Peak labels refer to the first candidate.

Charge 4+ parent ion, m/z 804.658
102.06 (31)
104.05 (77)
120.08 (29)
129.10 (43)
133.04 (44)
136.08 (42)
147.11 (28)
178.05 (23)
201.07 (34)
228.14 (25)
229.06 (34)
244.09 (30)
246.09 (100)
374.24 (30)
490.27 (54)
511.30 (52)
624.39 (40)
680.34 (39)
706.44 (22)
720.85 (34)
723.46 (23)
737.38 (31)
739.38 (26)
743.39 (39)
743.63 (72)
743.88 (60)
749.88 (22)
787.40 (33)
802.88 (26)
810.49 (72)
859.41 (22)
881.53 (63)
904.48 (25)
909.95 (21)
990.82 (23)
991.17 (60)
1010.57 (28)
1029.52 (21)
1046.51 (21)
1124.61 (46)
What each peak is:
y1 147.11
y3 374.24
y4 511.30
y5 624.39
y6 723.46
y7 810.49
y8 881.53
y9 1010.57
y10 1124.61
y13^2 749.88
y26^4 743.39
b2 246.09
b14^2 802.88
b15^2 859.41
b16^2 909.95
b18^2 1046.51
y1-H2O 129.10
b2-NH3 229.06
internal-LN 228.14
internal-NE 244.09
E immonium 102.06
M immonium 104.05
F immonium 120.08
C(cam) immonium 133.04
y26^4 isotope 743.63
y26^4 2nd isotope 743.88
Candidates, best first:
1. MNPPKFSKVEDMAELTC[+57.0215]LNEASVLHNLK (0.99)
Molecular formula: C139H227N37O44S3
Calculated mass: 3214.5825 Da
Bonds covered: 13 of 27
Measured neutral mass: 3214.603 Da

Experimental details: organism=Homo sapiens. The peptides result from digestion with trypsin. The peptide ions were fragmented by HCD.